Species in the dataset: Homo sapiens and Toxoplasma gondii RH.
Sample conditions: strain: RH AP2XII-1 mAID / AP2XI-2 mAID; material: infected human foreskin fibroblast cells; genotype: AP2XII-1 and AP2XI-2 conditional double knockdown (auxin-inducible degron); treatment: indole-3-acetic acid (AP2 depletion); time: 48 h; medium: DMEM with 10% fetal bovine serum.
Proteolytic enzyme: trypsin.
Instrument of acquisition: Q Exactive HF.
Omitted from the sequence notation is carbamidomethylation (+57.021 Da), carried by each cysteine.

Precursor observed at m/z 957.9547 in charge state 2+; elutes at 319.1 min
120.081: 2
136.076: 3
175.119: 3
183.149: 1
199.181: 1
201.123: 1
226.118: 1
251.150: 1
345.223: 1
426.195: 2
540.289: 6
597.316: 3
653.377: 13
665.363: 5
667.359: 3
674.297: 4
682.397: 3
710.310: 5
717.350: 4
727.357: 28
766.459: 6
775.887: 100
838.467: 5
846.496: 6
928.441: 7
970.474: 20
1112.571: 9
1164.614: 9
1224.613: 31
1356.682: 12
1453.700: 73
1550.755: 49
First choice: YSNPPDW[+31.9898]QEILAFFR
Assignment confidence: 0.85
Modified residues: dioxidation on W7
Elemental formula: C90H123N21O26
Theoretical neutral mass: 1913.8948 Da
Mass error: +0.0 ppm
Intensity explained: 78%
Backbone bonds with an ion: 7 of 14
Assigned peaks: 175.12 y1+ | 540.29 y4+ | 653.38 y5+ | 766.46 y6+ | 1356.68 y10+ | 1453.70 y11+ | 727.36 y11++ | 1550.76 y12+ | 775.89 y12++ | 1224.61 y9-NH3+ | 120.08 immonium F | 136.08 immonium Y